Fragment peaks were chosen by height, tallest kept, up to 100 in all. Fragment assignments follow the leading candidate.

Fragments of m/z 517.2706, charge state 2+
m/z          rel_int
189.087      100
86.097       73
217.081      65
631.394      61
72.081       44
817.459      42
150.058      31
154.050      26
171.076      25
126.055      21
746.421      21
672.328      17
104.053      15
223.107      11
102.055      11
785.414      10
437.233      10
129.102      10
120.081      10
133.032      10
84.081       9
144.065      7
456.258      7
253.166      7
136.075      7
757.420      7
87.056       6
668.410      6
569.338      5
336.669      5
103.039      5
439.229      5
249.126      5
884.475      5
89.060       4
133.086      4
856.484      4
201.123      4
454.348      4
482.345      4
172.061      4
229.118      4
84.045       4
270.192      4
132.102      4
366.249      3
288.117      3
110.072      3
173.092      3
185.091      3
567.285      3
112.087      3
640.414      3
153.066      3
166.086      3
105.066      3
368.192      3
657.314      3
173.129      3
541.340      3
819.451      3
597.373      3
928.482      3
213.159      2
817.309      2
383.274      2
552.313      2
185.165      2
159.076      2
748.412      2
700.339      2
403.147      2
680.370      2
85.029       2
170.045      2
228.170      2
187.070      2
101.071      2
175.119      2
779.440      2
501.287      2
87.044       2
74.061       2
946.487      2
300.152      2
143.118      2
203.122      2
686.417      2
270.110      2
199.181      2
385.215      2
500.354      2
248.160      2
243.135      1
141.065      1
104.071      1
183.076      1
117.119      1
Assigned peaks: 189.087: a2; 86.097: immonium L/I; 217.081: b2; 631.394: y5; 72.081: immonium V; 817.459: y7; 150.058: y1; 746.421: y6; 672.328: b6; 104.053: immonium M; 102.055: immonium E; 785.414: b7; 456.258: internal-ADLR; 757.420: a7; 336.669: b6(2+); 249.126: y2; 884.475: b8; 856.484: a8; 201.123: internal-DL-28; 482.345: internal-LRIV; 229.118: internal-DL; 84.045: immonium E-18; 270.192: internal-LR; 288.117: b3; 112.087: immonium R-17; 928.482: y8-18; 213.159: internal-IV; 383.274: internal-LRI; 185.165: internal-IV-28; 159.076: internal-AD-28; 403.147: b4; 187.070: internal-AD; 501.287: y4-17; 300.152: internal-ADL; 270.110: b3-18
Shortlist:
  SEADLRIVM, 99%
Modified residues: none | Calculated monoisotopic mass: 1032.5274 Da | Share of listed intensity explained: 66% | Cleavages seen: 6 of 8 | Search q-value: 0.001 | Organism: Homo sapiens | Observed mass: 1032.527 Da

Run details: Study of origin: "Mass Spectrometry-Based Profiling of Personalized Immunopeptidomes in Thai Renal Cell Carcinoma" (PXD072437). The sample under study is from Homo sapiens. Recorded for this sample: material: kidney tumour tissue; clinical group: renal cell carcinoma; extract: HLA class I immunopeptides (W6/32 immunoprecipitation); fraction: 4. The spectra come from peptides that were not subjected to protease digestion. Instrument | Q Exactive HF.